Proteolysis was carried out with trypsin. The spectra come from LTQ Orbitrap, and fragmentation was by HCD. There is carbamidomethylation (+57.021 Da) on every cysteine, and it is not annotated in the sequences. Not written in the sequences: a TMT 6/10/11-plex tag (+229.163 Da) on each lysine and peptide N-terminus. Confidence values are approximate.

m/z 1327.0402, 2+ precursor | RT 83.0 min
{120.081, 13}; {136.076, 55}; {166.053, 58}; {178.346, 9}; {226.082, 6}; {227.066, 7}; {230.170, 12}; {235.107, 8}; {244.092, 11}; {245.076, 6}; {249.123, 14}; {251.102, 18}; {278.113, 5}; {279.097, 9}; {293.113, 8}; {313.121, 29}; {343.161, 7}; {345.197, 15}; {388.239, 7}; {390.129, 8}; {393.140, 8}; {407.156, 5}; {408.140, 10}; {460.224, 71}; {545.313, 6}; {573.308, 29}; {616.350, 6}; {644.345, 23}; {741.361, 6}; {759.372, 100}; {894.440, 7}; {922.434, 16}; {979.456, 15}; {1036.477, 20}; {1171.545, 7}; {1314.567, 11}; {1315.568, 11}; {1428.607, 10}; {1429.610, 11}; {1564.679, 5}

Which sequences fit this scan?
DDLADYGGYDGGYVQDYEDFM(ox) [0.99]

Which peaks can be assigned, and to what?
y(1) at 166.053, y(2) at 313.121, b(1) at 345.197, b(2) at 460.224, b(3) at 573.308, b(4) at 644.345, b(5) at 759.372, b(6) at 922.434, b(7) at 979.456, b(8) at 1036.477, b(10) at 1314.567, b(12) at 1428.607, y(2)-CH4SO at 249.123, b(5)-H2O at 741.361, a(3) at 545.313, a(4) at 616.350, a(6) at 894.440, int. ED-H2O at 227.066, int. QD at 244.092, int. ED at 245.076, int. DY-CO at 251.102, int. YGG at 278.113, int. DY at 279.097, int. YE at 293.113, int. VQD at 343.161, int. DYE-H2O at 390.129, int. DYGG at 393.140, int. QDY at 407.156, int. DYE at 408.140, immonium F at 120.081, immonium Y at 136.076, intact tag at 230.170, b(10) 13C at 1315.568, b(12) 13C at 1429.610

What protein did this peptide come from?
Eukaryotic translation initiation factor 3 subunit J (EIF3J, O75822, Homo sapiens), residues 238 to 258.

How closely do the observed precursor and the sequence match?
That is an error of -1.2 ppm, since the calculated m/z is 1327.0417.